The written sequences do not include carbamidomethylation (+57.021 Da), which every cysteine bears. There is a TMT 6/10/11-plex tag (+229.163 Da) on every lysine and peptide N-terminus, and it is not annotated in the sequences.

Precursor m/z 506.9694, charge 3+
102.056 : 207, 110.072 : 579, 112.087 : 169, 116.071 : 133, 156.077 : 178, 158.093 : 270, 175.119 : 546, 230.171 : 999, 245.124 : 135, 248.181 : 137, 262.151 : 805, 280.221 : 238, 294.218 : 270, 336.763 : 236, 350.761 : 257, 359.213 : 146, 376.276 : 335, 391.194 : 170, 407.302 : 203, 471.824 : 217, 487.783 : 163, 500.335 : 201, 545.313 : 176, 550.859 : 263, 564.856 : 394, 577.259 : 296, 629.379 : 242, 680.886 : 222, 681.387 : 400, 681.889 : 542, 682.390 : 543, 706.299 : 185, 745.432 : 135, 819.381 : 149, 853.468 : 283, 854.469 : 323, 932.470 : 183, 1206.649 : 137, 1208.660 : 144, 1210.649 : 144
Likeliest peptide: KLLEGEESR, probability 0.99
PTMs: only the fixed ones | Chemical formula: C60[13C]8H117N15[15N]2O21 | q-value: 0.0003 | Order not shown by the fragments: none
Ion assignments:
102.056	Imm-E
112.087	Imm-R-17
158.093	y1-17
175.119	y1
230.171	cleaved tag
245.124	y2-17
262.151	y2
294.218	b1^2
350.761	b2^2
391.194	y3
407.302	b3^2
471.824	b4^2
500.335	b5^2
564.856	b6^2
577.259	y5
629.379	b7^2
706.299	y6
819.381	y7
932.470	y8

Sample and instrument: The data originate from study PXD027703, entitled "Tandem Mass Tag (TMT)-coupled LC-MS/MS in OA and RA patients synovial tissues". The origin of the sample is Homo sapiens. Sample conditions: run type: fraction series; material: synovial tissue; mixed groups: rheumatoid arthritis pools and osteoarthritis pools; extract: high pH reversed-phase peptide fraction. The proteins underwent trypsin digestion. Precursors were fragmented using HCD; instrument: Q Exactive.